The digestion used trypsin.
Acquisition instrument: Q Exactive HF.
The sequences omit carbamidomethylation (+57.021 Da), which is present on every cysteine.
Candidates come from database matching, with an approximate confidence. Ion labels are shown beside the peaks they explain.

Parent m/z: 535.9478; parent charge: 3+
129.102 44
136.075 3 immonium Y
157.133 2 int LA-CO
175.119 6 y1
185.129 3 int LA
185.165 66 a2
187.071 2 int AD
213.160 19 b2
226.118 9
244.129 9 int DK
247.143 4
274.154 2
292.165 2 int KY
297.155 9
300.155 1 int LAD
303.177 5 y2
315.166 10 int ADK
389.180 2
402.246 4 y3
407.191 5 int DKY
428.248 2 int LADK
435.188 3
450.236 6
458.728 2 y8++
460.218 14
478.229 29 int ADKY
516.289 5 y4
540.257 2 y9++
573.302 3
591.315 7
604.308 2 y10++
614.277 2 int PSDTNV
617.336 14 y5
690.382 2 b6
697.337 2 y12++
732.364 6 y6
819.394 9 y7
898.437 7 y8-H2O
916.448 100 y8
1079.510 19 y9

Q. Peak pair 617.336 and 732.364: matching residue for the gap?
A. Between the peaks lies a gap of 115.028, matching aspartate (D), for which the residue mass is 115.027.

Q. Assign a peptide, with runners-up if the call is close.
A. VLADKYPSDTNVQR (99%)

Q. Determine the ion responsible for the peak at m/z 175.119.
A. m/z 175.119 is due to y1, that is, the last residue (R), charge 1+.

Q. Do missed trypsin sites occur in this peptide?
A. The enzyme failed to cut after K5, giving a count of 1.

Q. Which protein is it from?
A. Elongation factor Tu (tuf, A0ACD4B3X4, Microbacterium maritypicum), residues 35 to 48.

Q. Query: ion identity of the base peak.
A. The peak at m/z 916.448 is y8: the last 8 residues (PSDTNVQR), charge 1+.